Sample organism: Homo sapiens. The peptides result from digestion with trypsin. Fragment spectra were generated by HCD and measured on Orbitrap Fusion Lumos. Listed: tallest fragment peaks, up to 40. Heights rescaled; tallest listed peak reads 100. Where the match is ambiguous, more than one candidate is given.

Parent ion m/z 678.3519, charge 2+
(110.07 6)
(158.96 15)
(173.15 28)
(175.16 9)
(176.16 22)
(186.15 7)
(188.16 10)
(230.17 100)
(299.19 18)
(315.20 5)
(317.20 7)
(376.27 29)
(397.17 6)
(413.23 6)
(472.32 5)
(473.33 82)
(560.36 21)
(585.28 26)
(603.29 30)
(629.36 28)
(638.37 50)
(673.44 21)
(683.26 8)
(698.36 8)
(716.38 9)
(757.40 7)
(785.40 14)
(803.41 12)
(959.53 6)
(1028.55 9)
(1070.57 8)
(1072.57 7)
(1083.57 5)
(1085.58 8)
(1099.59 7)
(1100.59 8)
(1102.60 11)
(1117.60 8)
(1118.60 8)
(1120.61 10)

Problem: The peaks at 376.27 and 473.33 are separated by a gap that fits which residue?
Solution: Between the peaks lies a gap of 97.06, matching proline (P), for which the residue mass is 97.05.

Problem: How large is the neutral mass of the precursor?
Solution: M = (m/z − 1.00728) × 2 = 1354.689 Da.

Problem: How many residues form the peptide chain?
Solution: Number of residues: 8.

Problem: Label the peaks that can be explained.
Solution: 376.27 [y1], 473.33 [y2], 560.36 [y3], 673.44 [y4], 959.53 [y7], 397.17 [b1], 683.26 [b4], 413.23 [b2-H3PO4], 585.28 [b4-H3PO4], 698.36 [b5-H3PO4], 785.40 [b6-H3PO4], 629.36 [precursor-H3PO4++], 230.17 [whole tag]

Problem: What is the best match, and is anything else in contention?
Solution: [TMT6plex]-S[Phospho]NGDLSPK[TMT6plex]
Certainty: 99%
Competing matches: none

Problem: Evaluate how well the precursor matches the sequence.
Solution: By calculation the m/z is 678.3522, which means an error of -0.5 ppm.